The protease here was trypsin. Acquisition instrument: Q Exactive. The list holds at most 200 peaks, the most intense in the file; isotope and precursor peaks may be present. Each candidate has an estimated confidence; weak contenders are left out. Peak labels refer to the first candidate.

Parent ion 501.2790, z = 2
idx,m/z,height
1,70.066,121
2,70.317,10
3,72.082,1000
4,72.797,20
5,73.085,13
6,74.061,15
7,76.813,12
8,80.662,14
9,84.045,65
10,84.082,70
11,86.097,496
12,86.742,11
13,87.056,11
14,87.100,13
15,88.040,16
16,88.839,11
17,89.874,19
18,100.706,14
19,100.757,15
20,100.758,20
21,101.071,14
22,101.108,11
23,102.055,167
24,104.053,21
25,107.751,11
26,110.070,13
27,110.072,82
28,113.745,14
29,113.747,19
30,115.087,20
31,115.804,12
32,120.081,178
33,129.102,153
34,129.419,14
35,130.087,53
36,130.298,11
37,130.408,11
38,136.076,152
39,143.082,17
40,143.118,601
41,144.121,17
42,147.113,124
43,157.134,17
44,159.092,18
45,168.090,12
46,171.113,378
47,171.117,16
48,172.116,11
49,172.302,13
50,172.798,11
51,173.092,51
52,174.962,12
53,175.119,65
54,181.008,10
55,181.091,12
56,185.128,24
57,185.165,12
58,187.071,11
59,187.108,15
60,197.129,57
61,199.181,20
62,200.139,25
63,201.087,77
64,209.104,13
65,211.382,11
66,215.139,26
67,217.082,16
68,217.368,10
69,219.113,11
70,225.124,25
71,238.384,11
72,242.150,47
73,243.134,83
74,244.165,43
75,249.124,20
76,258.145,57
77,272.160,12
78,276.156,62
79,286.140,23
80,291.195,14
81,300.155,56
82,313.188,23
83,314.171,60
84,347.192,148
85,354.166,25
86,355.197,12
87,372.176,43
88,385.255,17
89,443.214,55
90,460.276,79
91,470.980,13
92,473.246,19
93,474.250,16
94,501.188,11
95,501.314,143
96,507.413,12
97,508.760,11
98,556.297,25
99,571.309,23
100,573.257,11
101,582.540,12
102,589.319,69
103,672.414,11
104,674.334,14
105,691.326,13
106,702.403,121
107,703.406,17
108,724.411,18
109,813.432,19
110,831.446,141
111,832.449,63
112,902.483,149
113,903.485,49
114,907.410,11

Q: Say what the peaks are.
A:
ion	m/z
y1 +K	147.113
y2 +E	276.156
y3 +A	347.192
y4 +L	460.276
y5 +E	589.319
y6 +L	702.403
y7 +E	831.446
y8 +A	902.483
b2 +VA	171.113
b3 +E	300.155
y1-H2O	129.102
y1-NH3	130.087
y2-H2O	258.145
y5-H2O	571.309
y7-H2O	813.432
a2	143.118
a3	272.160
int LA-CO	157.134
int AE-CO	173.092
int LA	185.128
int AE	201.087
int EL-CO	215.139
int EL-H2O	225.124
int EL	243.134
int AEL	314.171
int ELE-H2O	354.166
int ELE	372.176
int AELE	443.214
Imm-V	72.082
Imm-E-H2O	84.045
Imm-K-NH3	84.082
Imm-L/I	86.097
Imm-K	101.108
Imm-E	102.055
Imm-V 13C	73.085
Imm-L/I 13C	87.100
a2 13C	144.121
b2 13C	172.116
y6 13C	703.406
y7 13C	832.449
y8 13C	903.485

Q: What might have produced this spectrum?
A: VAELELAEK, secure, 99%

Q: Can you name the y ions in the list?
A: y1, y2, y3, y4, y5, y6, y7 and y8.

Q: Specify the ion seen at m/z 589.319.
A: m/z 589.319 is assigned as y5, that is, the last 5 residues (ELAEK), charge 1+.